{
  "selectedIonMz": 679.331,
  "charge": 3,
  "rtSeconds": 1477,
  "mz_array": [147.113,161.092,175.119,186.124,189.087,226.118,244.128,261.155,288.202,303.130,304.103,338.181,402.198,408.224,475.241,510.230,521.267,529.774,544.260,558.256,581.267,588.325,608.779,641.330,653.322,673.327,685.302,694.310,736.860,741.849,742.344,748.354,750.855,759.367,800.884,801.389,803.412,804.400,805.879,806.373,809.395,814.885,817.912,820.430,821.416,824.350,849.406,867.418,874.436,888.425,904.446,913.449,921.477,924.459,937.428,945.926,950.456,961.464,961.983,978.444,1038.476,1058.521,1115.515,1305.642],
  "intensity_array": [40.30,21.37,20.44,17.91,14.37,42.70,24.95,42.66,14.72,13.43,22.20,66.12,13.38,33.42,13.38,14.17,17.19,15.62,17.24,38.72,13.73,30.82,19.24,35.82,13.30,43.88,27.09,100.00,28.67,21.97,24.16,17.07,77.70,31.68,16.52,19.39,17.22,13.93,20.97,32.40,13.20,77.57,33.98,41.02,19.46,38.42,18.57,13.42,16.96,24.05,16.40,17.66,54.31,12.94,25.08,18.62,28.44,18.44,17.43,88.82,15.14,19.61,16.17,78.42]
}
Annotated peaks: 147.113: y1; 261.155: y2; 408.224: y3; 820.430: y7; 921.477: y8; 529.774: y9^2; 475.241: b4; 588.325: b5; 748.354: b6; 849.406: b7; 978.444: b8; 1115.515: b9; 558.256: b9^2; 608.779: b10^2; 694.310: b12^2; 750.855: b13^2; 814.885: b14^2; 888.425: b15^2; 244.128: y2-NH3; 803.412: y7-NH3; 904.446: y8-NH3; 800.884: y14-H2O^2; 685.302: b12-H2O^2; 741.849: b13-H2O^2; 742.344: b13-NH3^2; 805.879: b14-H2O^2; 806.373: b14-NH3^2; 950.456: a8; 673.327: prec-H2O^3; 801.389: y14-H2O^2+i
Peptide matches:
1. RNFGLC(+57.02)TEHTGNLQFNK (confidence 99%)
Modified residues: carbamidomethylation on C6
Chemical formula: C87H134N28O27S
Monoisotopic mass: 2034.9694 Da
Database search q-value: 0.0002
Observed mass: 2034.971 Da
Residues the ladder does not order: R1-G4, G11-N12

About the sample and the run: The sample was prepared from Pocillopora acuta. The protease used was trypsin. MS2 spectra: HCD, acquired on Q Exactive HF.